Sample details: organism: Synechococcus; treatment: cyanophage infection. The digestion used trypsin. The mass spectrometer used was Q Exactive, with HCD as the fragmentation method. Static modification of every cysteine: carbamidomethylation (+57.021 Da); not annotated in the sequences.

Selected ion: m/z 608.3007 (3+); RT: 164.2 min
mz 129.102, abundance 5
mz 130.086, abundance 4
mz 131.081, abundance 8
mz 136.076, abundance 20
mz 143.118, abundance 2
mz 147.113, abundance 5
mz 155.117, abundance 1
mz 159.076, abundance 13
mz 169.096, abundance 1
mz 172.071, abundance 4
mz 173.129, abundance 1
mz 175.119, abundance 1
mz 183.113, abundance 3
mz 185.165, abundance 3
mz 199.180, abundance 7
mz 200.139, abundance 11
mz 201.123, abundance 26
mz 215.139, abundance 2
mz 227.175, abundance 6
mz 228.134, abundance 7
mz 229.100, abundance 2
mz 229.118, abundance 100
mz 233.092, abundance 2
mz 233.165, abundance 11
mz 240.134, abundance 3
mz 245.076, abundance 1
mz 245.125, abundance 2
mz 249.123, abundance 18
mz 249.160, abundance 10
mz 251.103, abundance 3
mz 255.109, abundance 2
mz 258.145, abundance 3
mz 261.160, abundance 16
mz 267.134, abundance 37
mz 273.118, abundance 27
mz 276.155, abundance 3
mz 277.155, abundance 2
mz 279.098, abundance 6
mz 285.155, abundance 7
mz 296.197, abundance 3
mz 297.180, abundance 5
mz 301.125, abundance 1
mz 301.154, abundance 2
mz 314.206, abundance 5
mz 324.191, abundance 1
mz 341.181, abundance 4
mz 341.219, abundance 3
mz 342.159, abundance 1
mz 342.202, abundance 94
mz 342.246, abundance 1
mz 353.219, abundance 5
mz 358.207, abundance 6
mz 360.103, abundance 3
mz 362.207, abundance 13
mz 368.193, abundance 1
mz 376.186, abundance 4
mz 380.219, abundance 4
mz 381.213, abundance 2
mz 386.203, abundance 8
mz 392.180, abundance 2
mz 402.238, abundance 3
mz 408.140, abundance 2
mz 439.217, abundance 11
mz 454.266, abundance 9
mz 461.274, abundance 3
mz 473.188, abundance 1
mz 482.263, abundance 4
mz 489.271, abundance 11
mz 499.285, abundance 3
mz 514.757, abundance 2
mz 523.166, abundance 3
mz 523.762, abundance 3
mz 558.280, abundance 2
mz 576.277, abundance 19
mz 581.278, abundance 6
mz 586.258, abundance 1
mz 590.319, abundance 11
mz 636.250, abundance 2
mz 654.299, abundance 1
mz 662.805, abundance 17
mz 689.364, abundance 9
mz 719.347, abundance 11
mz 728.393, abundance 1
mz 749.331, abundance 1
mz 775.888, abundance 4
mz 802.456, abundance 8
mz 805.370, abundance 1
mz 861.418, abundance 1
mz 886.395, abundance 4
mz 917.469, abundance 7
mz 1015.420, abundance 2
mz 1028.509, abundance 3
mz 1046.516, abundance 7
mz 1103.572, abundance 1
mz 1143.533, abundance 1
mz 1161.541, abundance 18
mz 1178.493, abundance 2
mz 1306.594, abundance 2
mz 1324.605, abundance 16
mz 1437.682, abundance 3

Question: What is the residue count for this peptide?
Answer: 15 residues long.

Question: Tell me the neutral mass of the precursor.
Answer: The expression (m/z − 1.00728) × 3 evaluates to 1821.880 Da.

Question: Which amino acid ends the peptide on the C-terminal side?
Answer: The residue is lysine (K).

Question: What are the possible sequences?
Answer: {"TGNLLYDEDLLHYEK": 0.99}

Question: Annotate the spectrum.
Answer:
129.102 y1-H2O+
130.086 y1-NH3+
131.081 a2+
136.076 Y immonium
147.113 y1+
159.076 b2+
245.125 a3+
255.109 b3-H2O+
258.145 y2-H2O+
273.118 b3+
276.155 y2+
285.155 GNL internal
341.219 NLL internal
342.202 DLL internal
358.207 a4+
360.103 DED internal
368.193 b4-H2O+
386.203 b4+
392.180 LYD internal
408.140 YDE internal
439.217 y3+
473.188 DEDL internal
482.263 b5-NH3+
499.285 b5+
514.757 y8-H2O++
523.166 YDED internal
523.762 y8++
576.277 y4+
581.278 y9++
654.299 y10-NH3++
662.805 y10++
689.364 y5+
719.347 y11++
775.888 y12++
861.418 y14++
917.469 y7+
1028.509 y8-H2O+
1046.516 y8+
1143.533 y9-H2O+
1161.541 y9+
1306.594 y10-H2O+
1324.605 y10+
1437.682 y11+

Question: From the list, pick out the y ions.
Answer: y1, y2, y3, y4, y5, y7, y8, y9, y10, y11, y12 and y14.

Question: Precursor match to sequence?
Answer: The calculated value is m/z 608.3001, and the resulting error is +1.0 ppm.

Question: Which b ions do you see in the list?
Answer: b2, b3, b4 and b5.